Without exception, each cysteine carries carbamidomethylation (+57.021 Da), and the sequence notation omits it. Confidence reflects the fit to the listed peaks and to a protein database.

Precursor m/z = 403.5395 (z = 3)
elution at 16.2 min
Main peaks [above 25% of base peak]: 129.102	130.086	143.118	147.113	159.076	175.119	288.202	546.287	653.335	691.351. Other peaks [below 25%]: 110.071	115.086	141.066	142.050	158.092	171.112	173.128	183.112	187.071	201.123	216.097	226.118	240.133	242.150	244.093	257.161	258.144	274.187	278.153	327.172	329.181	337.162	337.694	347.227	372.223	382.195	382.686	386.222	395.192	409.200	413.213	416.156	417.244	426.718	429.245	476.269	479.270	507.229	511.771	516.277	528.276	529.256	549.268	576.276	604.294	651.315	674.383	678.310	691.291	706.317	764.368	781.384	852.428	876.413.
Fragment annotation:
147.113 y1+ +K
372.223 y3+ +PQ
429.245 y4+ +G
516.277 y5+ +S
653.335 y6+ +H
327.172 y6++
852.428 y8+ +AQ
426.718 y8++
511.771 y10++ +GL
187.071 b2+ +DA
244.093 b3+ +G
129.102 y1-H2O+
130.086 y1-NH3+
257.161 y2-H2O+
258.144 y2-NH3+
764.368 y7-NH3+
382.195 y7-H2O++
382.686 y7-NH3++
159.076 a2+
216.097 a3+
242.150 internal AGL
337.162 internal AQH
110.071 immonium H
Top hit: DAGLAQHSGPQK
Certainty: 99%
Elemental formula: C50H81N17O18
Theoretical neutral mass: 1207.5945 Da
Matched intensity: 48%
Backbone bonds with an ion: 8 of 11
Source protein: FYVE, RhoGEF and PH domain-containing protein 3 (FGD3, Q5JSP0)
Location: 146-157
Protein's organism: Homo sapiens
Observed mass: 1207.597 Da
Order not fixed by the main ion series: D1-A2, A5-Q6, P10-Q11

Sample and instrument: The biological material was derived from Homo sapiens. Sample conditions: clinical group: histologically normal; time: adult; material: CD8+ T cells; extract: basic reversed-phase peptide fractionation; method: basic reversed-phase fractionation, LTQ Orbitrap Elite; fraction: 15. The proteins were cleaved with trypsin. These are HCD spectra.